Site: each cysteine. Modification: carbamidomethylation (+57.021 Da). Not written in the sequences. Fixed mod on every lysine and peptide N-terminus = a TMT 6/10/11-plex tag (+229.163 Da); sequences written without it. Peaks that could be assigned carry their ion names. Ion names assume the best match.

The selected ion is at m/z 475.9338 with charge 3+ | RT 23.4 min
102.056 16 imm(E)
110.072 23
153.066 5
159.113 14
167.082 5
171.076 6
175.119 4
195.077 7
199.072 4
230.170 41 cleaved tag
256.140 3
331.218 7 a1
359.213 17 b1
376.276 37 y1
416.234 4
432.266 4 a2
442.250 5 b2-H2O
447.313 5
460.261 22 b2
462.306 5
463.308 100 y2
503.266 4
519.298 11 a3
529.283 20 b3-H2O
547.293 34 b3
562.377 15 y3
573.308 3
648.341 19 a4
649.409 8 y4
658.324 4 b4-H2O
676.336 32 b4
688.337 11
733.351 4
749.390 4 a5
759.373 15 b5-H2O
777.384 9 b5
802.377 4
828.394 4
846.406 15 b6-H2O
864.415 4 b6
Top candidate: ETSETSVSK, probability 0.99
PTMs: only the fixed ones
Calculated mass: 1424.7764 Da
Order not shown by the fragments: none

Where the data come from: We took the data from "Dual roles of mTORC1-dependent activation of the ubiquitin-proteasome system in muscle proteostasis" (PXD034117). Sample from Mus musculus. The sample: material: skeletal muscle. Digest: trypsin. The measurements were made on Q Exactive HF.